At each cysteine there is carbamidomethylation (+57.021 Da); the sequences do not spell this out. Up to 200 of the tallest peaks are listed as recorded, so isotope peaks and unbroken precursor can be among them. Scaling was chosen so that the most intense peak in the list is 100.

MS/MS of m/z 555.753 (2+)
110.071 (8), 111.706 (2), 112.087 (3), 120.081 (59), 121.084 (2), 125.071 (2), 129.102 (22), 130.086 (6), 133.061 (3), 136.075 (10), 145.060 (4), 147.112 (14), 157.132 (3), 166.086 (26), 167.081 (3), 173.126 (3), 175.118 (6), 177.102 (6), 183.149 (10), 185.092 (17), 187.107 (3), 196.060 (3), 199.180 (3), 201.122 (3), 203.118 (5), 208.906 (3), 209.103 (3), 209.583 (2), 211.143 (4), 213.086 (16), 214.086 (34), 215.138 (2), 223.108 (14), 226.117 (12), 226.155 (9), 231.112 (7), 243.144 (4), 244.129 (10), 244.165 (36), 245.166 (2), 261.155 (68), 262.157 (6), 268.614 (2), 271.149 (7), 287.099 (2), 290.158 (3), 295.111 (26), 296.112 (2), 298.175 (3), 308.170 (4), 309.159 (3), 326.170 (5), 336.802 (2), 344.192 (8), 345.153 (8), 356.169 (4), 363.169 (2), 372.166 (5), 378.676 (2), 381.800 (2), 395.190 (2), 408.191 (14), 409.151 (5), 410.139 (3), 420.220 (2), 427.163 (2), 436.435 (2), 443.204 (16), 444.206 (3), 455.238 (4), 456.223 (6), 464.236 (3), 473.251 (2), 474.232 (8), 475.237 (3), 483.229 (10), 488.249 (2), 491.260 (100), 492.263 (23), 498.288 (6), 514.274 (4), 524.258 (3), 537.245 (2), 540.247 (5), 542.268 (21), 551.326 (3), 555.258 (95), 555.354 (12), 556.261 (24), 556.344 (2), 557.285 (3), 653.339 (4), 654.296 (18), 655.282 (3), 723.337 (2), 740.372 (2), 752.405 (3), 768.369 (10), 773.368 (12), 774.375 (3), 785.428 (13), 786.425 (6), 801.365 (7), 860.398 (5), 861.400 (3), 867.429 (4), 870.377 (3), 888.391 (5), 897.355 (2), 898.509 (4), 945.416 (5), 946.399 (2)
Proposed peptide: RNPDGNFSGF (confidence 85%) or other (confidence 15%)
Modifications: none
Molecular formula: C48H67N15O16
Calculated mass: 1109.4890 Da
Cleavages seen: 7 of 9
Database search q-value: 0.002
Residues the ladder does not order: R1-N2, P3-D4
Assignments:
m/z 166.086: y1
m/z 223.108: y2
m/z 271.149: b2
m/z 483.229: b4
m/z 540.247: b5
m/z 654.296: b6
m/z 801.365: b7
m/z 888.391: b8
m/z 945.416: b9
m/z 870.377: b8-H2O
m/z 455.238: a4
m/z 773.368: a7
m/z 860.398: a8
m/z 112.087: imm(R-NH3)
m/z 120.081: imm(F)
m/z 121.084: imm(F) isotope
m/z 774.375: a7 isotope
m/z 861.400: a8 isotope

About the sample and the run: Enzymatic digestion was performed using trypsin. The peptide ions were fragmented by HCD; the mass spectrometer was Q Exactive.